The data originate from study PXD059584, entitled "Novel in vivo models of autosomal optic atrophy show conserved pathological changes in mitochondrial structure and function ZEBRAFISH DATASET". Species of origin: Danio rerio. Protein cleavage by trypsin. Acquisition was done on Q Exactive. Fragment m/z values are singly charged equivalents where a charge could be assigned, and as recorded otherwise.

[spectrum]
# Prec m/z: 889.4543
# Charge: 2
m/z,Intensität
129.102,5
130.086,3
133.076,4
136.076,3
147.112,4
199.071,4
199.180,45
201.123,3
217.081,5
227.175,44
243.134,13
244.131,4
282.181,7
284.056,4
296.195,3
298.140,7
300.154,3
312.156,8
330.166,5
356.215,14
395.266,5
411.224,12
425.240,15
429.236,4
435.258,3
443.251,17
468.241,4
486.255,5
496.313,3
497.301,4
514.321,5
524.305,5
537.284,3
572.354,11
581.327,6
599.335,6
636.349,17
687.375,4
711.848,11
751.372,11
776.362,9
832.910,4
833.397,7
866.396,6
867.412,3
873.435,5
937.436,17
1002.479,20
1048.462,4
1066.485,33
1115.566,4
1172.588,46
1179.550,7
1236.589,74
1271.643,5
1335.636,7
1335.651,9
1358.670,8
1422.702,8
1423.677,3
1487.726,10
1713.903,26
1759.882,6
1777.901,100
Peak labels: 129.102 [y1-H2O] | 130.086 [y1-NH3] | 147.112 [y1] | 199.071 [int ES-H2O] | 199.180 [a2] | 217.081 [int ES] | 227.175 [b2] | 243.134 [int LE] | 300.154 [int GIE] | 312.156 [int LES-H2O] | 330.166 [int LES] | 356.215 [b3] | 425.240 [b4-H2O] | 429.236 [int LESV] | 443.251 [b4] | 524.305 [b5-H2O] | 537.284 [y4] | 572.354 [y5-CH4SO] | 581.327 [b6-H2O] | 599.335 [b6] | 636.349 [y5] | 687.375 [y6-CH4SO] | 711.848 [y13(2+)] | 751.372 [y6] | 776.362 [y14(2+)] | 832.910 [y15(2+)] | 866.396 [y7] | 873.435 [y8-CH4SO] | 937.436 [y8] | 1002.479 [y9-CH4SO] | 1048.462 [y9-H2O] | 1066.485 [y9] | 1115.566 [y10-CH4SO] | 1172.588 [y11-CH4SO] | 1179.550 [y10] | 1236.589 [y11] | 1335.651 [y12] | 1422.702 [y13] | 1487.726 [y14-CH4SO] | 1777.901 [precursor]
Best match: ILESVGIEADDVRM(ox)SK (almost certain)
Modifications: oxidation on M14 | Molecular formula: C74H128N20O28S | Error: +0.7 ppm | Matched intensity: 82% | Backbone bonds with an ion: 13 of 15 | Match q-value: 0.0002 | Source protein: Large ribosomal subunit protein P2 (rplp2b, A7E2K4) | Organism: Danio rerio | Stretches of unproven order: R13-S15